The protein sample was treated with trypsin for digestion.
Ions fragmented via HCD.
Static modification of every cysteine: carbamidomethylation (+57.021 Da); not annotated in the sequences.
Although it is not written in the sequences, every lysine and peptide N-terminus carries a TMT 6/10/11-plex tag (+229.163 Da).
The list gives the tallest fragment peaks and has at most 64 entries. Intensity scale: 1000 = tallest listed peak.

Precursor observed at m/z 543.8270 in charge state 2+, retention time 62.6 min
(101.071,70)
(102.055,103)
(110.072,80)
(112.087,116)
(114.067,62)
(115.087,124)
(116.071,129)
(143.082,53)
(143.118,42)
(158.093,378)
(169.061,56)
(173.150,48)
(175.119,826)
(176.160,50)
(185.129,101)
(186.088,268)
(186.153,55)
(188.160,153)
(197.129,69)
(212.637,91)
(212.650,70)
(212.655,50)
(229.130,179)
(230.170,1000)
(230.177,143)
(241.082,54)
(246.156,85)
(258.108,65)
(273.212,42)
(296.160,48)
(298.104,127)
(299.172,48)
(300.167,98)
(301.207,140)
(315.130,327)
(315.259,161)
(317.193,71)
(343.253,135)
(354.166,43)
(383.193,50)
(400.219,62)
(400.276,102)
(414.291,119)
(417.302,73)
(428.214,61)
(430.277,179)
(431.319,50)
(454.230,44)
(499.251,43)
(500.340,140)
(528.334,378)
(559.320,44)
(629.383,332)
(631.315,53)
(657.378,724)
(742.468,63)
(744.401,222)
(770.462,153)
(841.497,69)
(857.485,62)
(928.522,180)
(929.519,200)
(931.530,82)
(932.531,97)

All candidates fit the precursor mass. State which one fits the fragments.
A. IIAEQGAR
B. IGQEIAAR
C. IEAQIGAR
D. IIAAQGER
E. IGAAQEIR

Candidate B. b and y ions matched in the spectrum: 6 for A, 12 for B, 5 for C, 4 for D and 4 for E.

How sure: 0.99
Identified fragments: y1 +R = 175.119, y2 +A = 246.156, y3 +A = 317.193, y4 +I = 430.277, y5 +E = 559.320, y7 +GQ = 744.401, b1 +I = 343.253, b2 +G = 400.276, b3 +Q = 528.334, b4 +E = 657.378, b5 +I = 770.462, b6 +A = 841.497, y1-NH3 = 158.093, y2-NH3 = 229.130, y3-NH3 = 300.167, a1 = 315.259, a3 = 500.340, a4 = 629.383, a5 = 742.468, int AA-CO = 115.087, int AA = 143.082, int IA = 185.129, int GQ = 186.088, int QE = 258.108, int GQE = 315.130, int GQEI = 428.214, Q immonium = 101.071, E immonium = 102.055, R-NH3 immonium = 112.087, cleaved tag = 230.170